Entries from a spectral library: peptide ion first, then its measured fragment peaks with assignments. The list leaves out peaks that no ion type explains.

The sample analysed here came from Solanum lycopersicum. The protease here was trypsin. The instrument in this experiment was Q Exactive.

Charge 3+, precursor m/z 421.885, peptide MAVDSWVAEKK
```text
129.102 | 999 <y(1)-H2O>
130.086 | 192 <y(1)-NH3>
147.113 | 429 <y(1)>
159.092 | 452 <imm. W>
175.090 | 416 <a(2)>
203.085 | 219 <b(2)>
275.208 | 393 <y(2)>
371.134 | 77 <int. DSW-H2O>
389.143 | 78 <int. DSW>
475.286 | 428 <y(4)>
574.358 | 238 <y(5)>
760.431 | 82 <y(6)>
847.470 | 102 <y(7)>
962.497 | 205 <y(8)>
```
Confidence: 99%

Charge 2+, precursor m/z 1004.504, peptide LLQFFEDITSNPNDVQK
```text
120.081 | 359 <imm. F>
129.102 | 67 <y(1)-H2O>
147.113 | 56 <y(1)>
199.180 | 455 <a(2)>
227.176 | 316 <b(2)>
242.151 | 207 <int. LQ>
248.140 | 224 <int. QF-CO>
257.163 | 57 <y(2)-H2O>
258.145 | 72 <y(2)-NH3>
275.172 | 203 <y(2)>
276.135 | 191 <int. QF>
295.145 | 63 <int. FF>
327.130 | 181 <int. PND>
355.233 | 567 <b(3)>
374.240 | 166 <y(3)>
389.218 | 162 <int. LQF>
392.147 | 95 <int. FED>
426.195 | 136 <int. PNDV>
489.270 | 78 <y(4)>
554.258 | 60 <int. PNDVQ>
682.359 | 73 <y(6)-H2O>
683.340 | 170 <y(6)-NH3>
700.362 | 999 <y(6)>
814.408 | 199 <y(7)>
893.440 | 150 <b(7)>
901.436 | 393 <y(8)>
1002.487 | 661 <y(9)>
1115.567 | 141 <y(10)>
1230.597 | 360 <y(11)>
1506.706 | 363 <y(13)>
1653.777 | 195 <y(14)>
```
Confidence: 99%